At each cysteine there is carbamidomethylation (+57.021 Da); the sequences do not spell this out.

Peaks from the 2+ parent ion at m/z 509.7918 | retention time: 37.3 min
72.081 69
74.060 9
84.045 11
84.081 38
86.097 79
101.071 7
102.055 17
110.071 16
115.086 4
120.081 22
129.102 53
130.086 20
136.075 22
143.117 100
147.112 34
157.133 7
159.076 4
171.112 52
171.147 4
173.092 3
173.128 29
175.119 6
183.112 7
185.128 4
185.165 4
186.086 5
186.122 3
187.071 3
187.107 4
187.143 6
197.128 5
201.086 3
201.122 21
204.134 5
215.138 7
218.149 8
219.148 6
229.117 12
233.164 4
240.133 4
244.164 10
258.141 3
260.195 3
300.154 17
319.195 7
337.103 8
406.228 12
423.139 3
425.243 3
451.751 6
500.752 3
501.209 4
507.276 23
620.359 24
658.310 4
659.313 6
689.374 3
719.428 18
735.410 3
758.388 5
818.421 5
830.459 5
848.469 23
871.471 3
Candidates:
1. AVEVITSTAK [99%]
Modified residues: none
Monoisotopic mass: 1017.5706 Da
Precursor error: -1.5 ppm
Observed mass: 1017.569 Da
Stretches of unproven order: A1-V2
What each peak is: 72.081: V immonium, 74.060: T immonium, 84.045: E-H2O immonium, 84.081: K-NH3 immonium, 86.097: L/I immonium, 102.055: E immonium, 129.102: y1-H2O, 130.086: y1-NH3, 143.117: a2, 147.112: y1, 171.112: b2, 173.092: int TA, 187.143: int IT-CO, 197.128: int IT-H2O, 201.122: y2-NH3, 215.138: int IT, 218.149: y2, 229.117: int VE, 300.154: b3, 319.195: y3, 406.228: y4, 507.276: y5, 620.359: y6, 719.428: y7, 830.459: y8-H2O, 848.469: y8

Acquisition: The protease here was trypsin. Instrument: Q Exactive Plus (fragmentation by HCD).